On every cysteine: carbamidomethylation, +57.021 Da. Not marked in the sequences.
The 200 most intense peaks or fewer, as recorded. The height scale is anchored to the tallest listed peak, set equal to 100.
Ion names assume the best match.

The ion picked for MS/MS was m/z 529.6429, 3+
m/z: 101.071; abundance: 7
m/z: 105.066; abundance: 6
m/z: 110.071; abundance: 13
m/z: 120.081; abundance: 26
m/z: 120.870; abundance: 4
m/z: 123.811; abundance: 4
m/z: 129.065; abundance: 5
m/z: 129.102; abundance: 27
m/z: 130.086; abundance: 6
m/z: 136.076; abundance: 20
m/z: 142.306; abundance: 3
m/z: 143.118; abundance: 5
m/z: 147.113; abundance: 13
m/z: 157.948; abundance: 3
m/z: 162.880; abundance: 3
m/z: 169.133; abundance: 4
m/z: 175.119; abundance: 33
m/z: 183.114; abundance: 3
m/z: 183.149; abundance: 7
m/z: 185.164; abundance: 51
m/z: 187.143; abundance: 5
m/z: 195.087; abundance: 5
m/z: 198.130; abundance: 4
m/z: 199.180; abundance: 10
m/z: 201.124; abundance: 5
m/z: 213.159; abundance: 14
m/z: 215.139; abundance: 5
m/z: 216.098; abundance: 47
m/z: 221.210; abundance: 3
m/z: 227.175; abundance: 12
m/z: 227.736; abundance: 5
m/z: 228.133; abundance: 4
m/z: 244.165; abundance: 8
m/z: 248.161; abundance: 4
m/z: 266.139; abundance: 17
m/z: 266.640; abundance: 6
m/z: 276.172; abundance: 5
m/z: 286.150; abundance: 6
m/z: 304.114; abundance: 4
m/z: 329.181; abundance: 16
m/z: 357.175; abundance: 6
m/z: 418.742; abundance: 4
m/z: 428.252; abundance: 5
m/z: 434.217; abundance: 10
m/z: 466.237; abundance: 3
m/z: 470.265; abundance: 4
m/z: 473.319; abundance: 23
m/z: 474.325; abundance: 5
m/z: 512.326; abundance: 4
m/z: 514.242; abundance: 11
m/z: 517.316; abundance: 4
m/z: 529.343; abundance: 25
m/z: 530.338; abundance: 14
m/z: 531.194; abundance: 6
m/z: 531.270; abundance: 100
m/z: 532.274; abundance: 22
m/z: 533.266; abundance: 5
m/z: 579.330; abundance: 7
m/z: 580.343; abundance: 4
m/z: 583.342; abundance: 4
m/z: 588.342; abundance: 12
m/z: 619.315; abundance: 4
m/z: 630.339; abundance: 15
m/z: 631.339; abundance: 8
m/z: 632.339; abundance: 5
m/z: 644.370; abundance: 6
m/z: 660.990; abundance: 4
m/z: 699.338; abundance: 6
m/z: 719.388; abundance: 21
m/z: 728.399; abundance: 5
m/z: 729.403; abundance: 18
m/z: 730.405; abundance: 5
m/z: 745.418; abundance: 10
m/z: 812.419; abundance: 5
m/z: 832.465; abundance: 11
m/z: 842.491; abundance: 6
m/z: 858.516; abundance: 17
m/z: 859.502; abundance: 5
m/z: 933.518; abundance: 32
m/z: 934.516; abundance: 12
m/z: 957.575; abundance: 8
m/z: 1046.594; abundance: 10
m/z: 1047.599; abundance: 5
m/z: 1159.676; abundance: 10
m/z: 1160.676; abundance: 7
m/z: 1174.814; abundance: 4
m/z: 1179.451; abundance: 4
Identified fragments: 101.071 [imm Q], 120.081 [imm F], 175.119 [y1], 266.139 [y4++], 266.640 [y4++ M+1], 276.172 [b2], 286.150 [y2-NH3], 357.175 [int LQD], 434.217 [y3], 514.242 [y4-NH3], 517.316 [b4], 531.270 [y4], 532.274 [y4 M+1], 630.339 [y5], 631.339 [y5 M+1], 632.339 [y5 M+2], 728.399 [b6-NH3], 729.403 [y6], 730.405 [y6 M+1], 745.418 [b6], 842.491 [y7], 957.575 [b8]
Proposed sequence: FKLQDLLVVPMQR
Estimated confidence: 99%
Elemental formula: C73H123N19O18S | Error: +3.4 ppm | Matched intensity: 35% | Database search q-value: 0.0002 | From protein: Guanine nucleotide exchange factor VAV2 (VAV2, P52735) | Protein's organism: Homo sapiens | Order taken from the database: F1-K2, L3-Q4, D5-L6, M11-Q12

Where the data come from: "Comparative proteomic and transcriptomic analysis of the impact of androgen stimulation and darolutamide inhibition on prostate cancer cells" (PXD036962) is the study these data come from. The specimen is from Homo sapiens. Sample conditions: strain: VCaP; material: prostate cancer cell line. The enzyme used for digestion was trypsin. Measured on Q Exactive Plus (HCD).